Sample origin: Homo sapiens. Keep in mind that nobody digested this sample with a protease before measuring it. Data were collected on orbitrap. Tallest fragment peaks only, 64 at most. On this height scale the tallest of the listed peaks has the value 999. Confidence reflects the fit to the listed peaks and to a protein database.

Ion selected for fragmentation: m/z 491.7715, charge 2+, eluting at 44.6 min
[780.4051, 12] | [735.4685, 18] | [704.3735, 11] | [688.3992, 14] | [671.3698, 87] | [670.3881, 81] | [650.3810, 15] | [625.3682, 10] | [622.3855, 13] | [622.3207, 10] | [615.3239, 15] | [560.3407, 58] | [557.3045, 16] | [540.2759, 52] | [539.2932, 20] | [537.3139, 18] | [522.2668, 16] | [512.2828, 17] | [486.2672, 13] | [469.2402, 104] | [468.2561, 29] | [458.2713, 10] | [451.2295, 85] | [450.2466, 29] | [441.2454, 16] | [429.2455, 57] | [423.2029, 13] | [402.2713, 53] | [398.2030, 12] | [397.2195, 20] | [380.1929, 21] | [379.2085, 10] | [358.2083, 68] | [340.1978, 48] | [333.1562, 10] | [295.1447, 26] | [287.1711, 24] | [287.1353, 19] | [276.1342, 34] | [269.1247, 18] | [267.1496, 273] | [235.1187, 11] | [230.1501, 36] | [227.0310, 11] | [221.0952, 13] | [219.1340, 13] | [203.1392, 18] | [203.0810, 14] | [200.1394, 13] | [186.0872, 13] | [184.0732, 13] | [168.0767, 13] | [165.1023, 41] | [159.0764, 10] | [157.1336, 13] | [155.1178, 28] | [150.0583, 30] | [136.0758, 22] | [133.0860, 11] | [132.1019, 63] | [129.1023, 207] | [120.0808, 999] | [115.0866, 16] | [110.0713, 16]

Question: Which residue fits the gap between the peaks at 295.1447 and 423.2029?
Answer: For a gap of 128.0582, the match is glutamine (Q), with residue mass 128.0586.

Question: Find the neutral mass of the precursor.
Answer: 981.528 Da, i.e. (m/z − 1.00728) × 2.

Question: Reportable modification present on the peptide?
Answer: The answer is no.

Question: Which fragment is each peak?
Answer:
132.1019 → y1 +L
203.1392 → y2 +A
402.2713 → y4 +KA
560.3407 → y6 +GT
688.3992 → y7 +Q
295.1447 → b2 +FF
423.2029 → b3 +Q
780.4051 → b7
670.3881 → y7-H2O
671.3698 → y7-NH3
267.1496 → a2
159.0764 → internal GT
186.0872 → internal QG
200.1394 → internal KA
230.1501 → internal TK
269.1247 → internal QGT-H2O
276.1342 → internal FQ
287.1353 → internal QGT
287.1711 → internal GTK
333.1562 → internal FQG
358.2083 → internal GTKA
120.0808 → imm F

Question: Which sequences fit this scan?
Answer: FFQGTKAAL, probability 0.99

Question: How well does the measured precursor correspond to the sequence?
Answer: From the calculated m/z, 491.7715, an error of +0.1 ppm follows.